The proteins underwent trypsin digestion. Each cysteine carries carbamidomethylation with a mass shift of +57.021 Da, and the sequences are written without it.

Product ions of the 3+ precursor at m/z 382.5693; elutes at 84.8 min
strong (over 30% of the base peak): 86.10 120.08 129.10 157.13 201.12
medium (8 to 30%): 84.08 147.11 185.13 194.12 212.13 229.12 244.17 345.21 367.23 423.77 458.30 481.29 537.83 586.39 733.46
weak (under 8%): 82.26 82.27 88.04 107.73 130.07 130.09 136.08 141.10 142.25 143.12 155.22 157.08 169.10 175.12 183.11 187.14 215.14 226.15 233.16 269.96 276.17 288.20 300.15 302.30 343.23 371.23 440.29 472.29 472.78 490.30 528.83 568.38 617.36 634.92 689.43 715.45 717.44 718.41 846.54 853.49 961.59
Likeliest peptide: ALDIFKLTPK
Posterior probability: 0.99
Mods: none
Molecular formula: C55H92N12O14
Theoretical neutral mass: 1144.6856 Da
Precursor mass error: +0.4 ppm
Matched intensity: 85%
Bond coverage: 9 of 9
Observed mass: 1144.686 Da
Order not fixed by the main ion series: none
Fragment ions:
m/z 84.08: immonium K-NH3
m/z 86.10: immonium L/I
m/z 88.04: immonium D
m/z 120.08: immonium F
m/z 129.10: y1-H2O
m/z 130.09: y1-NH3
m/z 147.11: y1
m/z 157.13: a2
m/z 185.13: b2
m/z 187.14: internal LT-CO
m/z 201.12: internal LD-CO
m/z 215.14: internal LT
m/z 226.15: y2-H2O
m/z 229.12: internal LD
m/z 244.17: y2
m/z 276.17: internal FK
m/z 300.15: b3
m/z 343.23: internal KLT
m/z 345.21: y3
m/z 367.23: y6 2+
m/z 423.77: y7 2+
m/z 440.29: y4-H2O
m/z 458.30: y4
m/z 472.29: y8-H2O 2+
m/z 472.78: y8-NH3 2+
m/z 481.29: y8 2+
m/z 490.30: internal FKLT
m/z 528.83: y9-H2O 2+
m/z 537.83: y9 2+
m/z 568.38: y5-H2O
m/z 586.39: y5
m/z 715.45: y6-H2O
m/z 733.46: y6
m/z 846.54: y7